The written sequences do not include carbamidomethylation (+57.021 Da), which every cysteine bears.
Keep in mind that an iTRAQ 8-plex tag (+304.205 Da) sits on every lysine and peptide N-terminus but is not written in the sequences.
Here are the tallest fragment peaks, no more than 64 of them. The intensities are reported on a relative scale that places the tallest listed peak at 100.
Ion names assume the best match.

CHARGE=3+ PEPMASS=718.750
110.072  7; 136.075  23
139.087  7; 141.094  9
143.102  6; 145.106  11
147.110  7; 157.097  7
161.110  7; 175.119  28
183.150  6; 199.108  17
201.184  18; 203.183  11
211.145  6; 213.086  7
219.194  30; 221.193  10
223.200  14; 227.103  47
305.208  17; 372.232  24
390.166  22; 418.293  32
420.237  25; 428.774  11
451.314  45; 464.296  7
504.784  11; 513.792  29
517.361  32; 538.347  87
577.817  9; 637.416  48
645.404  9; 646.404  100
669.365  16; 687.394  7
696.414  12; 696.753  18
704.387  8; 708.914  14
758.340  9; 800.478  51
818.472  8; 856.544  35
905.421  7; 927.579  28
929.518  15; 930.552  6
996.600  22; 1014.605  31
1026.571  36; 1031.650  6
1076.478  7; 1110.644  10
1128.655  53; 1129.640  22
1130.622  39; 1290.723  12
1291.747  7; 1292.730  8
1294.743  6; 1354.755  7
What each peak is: y1 +K at 451.314 | y2 +S at 538.347 | y3 +V at 637.416 | y4 +Y at 800.478 | y5 +E at 929.518 | y6 +P at 1026.571 | y6++ at 513.792 | b1 +L at 418.293 | b2 +V at 517.361 | b3 +E at 646.404 | b5 +PL at 856.544 | b6 +A at 927.579 | b7 +S at 1014.605 | b8 +N at 1128.655 | b10 +PE at 1354.755 | y6-H2O++ at 504.784 | b7-H2O at 996.600 | b8-H2O at 1110.644 | int(PL-CO) at 183.150 | int(EP-CO) at 199.108 | int(PL) at 211.145 | int(EP) at 227.103 | int(PEY) at 390.166 | immonium Y at 136.075
Possible sequences: {"LVEPLASNPEYVSK": 0.99}
Mods: only the fixed ones
Monoisotopic mass: 2153.2193 Da
Matched intensity: 62%
Backbone bonds with an ion: 12 of 13
Stretches of unproven order: P4-L5

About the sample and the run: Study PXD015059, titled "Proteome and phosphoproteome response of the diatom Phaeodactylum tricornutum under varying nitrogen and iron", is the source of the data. The sample is from Phaeodactylum tricornutum. Sample details: material: cells. The peptides result from digestion with trypsin. What were the spectra measured on? LTQ Orbitrap Velos.